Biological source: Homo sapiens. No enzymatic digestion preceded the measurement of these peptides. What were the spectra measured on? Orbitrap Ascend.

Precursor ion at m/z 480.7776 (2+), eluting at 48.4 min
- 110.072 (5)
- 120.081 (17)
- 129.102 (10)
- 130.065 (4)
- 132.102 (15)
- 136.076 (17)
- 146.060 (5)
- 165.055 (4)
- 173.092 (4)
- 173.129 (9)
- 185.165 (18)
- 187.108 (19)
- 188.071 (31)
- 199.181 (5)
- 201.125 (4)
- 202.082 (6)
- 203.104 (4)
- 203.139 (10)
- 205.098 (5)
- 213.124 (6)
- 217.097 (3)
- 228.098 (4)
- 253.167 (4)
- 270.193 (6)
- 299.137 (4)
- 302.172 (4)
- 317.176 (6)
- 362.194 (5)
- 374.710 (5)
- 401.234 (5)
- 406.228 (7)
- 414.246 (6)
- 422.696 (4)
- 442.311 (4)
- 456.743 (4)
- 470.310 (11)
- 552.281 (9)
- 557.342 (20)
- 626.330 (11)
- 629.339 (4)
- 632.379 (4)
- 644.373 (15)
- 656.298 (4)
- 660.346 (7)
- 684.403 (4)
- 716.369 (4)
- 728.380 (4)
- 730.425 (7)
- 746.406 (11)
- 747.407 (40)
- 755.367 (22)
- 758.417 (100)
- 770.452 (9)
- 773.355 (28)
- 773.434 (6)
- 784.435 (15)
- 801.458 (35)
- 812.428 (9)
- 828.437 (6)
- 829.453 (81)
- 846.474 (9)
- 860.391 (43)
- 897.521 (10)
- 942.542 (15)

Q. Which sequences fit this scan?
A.
* LRSISSNAL	secure

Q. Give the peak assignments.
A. 758.417 [b(7)] | 829.453 [b(8)] | 801.458 [a(8)] | 557.342 [b(5)] | 644.373 [b(6)] | 132.102 [y(1)] | 470.310 [b(4)] | 203.139 [y(2)] | 812.428 [b(8)-NH3] | 730.425 [a(7)] | 406.228 [b(8)-H2O++] | 270.193 [b(2)] | 442.311 [a(4)] | 253.167 [b(2)-NH3]

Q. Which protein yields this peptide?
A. Phosphatidylinositol-3,5-bisphosphate 3-phosphatase MTMR14 (MTMR14, Q8NCE2), residues 642 to 650.